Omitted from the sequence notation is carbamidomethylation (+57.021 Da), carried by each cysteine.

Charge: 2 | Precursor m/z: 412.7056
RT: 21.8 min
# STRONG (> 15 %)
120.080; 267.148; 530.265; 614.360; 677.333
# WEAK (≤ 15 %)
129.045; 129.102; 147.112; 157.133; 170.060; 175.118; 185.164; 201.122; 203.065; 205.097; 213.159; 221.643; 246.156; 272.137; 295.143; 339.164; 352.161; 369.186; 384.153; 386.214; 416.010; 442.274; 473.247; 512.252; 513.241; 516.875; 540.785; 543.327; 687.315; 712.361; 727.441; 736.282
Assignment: FFGSPNR
Conf.: almost certain
Modifications: none
Elemental formula: C38H53N11O10
Error: -1.3 ppm
Backbone bonds with an ion: 5 of 6
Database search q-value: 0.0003
Protein match: Cyclin-dependent kinase 7 (cdk-7, G5EFV5)
Taxon: Caenorhabditis elegans
Observed mass: 823.397 Da
Residues the ladder does not order: P5-N6
Interpreted peaks: 120.08: imm F, 175.12: y1, 205.10: int. FG, 267.15: a2, 272.14: y2-NH3, 295.14: b2, 352.16: b3, 369.19: y3-NH3, 386.21: y3, 473.25: y4, 512.25: y5-H2O, 513.24: y5-NH3, 530.27: y5, 677.33: y6

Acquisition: Organism(s): Caenorhabditis elegans. Conditions of this sample: material: embryos; treatment: heat stress (26 °C); extract: GFP-Trap immunoprecipitation. Digestion protease: trypsin. The measurements used Orbitrap Exploris 480 as the mass spectrometer and HCD for fragmentation.